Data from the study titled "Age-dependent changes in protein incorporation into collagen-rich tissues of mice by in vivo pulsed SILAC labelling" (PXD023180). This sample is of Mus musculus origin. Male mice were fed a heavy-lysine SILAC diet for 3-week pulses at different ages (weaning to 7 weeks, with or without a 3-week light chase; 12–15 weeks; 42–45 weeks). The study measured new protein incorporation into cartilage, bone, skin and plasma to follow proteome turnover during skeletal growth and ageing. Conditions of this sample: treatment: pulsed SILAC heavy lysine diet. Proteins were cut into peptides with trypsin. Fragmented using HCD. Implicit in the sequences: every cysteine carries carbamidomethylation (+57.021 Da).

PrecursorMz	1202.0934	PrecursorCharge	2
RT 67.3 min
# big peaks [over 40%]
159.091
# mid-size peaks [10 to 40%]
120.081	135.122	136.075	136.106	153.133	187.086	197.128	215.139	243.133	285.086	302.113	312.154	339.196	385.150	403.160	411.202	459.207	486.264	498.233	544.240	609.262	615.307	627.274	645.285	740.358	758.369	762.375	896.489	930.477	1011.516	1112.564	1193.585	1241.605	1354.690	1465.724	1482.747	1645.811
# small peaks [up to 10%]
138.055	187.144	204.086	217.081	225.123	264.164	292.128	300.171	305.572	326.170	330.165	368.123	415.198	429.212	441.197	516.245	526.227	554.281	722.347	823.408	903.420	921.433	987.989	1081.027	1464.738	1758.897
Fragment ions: y1 +K(+6.02) = 153.133, y3 +GE = 339.196, y4 +F = 486.264, y5 +E = 615.307, y6 +F = 762.375, y7 +K(+6.02) = 896.489, y8 +D = 1011.516, y9 +T = 1112.564, y10 +E = 1241.605, y11 +L = 1354.690, y12 +Q = 1482.747, y13 +Y = 1645.811, y13^2 = 823.408, y14 +L = 1758.897, y15^2 +T = 930.477, y16^2 +D = 987.989, y17^2 +W = 1081.027, b2 +EL = 243.133, b3 +W = 429.212, b4 +D = 544.240, b5 +T = 645.285, b6 +L = 758.369, b7 +Y = 921.433, y1-H2O = 135.122, y1-NH3 = 136.106, y2-H2O = 264.164, y12-H2O = 1464.738, y12-NH3 = 1465.724, b2-H2O = 225.123, b3-H2O = 411.202, b4-H2O = 526.227, b5-H2O = 627.274, b6-H2O = 740.358, b7-H2O = 903.420, a2 = 215.139, a4 = 516.245, p-NH3^2 = 1193.585, internal-DT = 217.081, internal-YQ = 292.128, internal-LW = 300.171, internal-WD = 302.113, internal-DTL-H2O = 312.154, internal-DTL = 330.165, internal-WDT-H2O = 385.150, internal-WDT = 403.160, internal-LWD = 415.198, internal-LETD = 459.207, imm(F) = 120.081, imm(Y) = 136.075, imm(W) = 159.091
Matches:
1. ELWDTLYQLETDK(+6.02)FEFGEK(+6.02)	99%
Modifications: a heavy SILAC label on K13 and a heavy SILAC label on K19 | Molecular formula: C99[13C]12H159N23O36 | Theoretical neutral mass: 2402.1721 Da | Error: +0.1 ppm | Intensity explained: 87% | Measured neutral mass: 2402.172 Da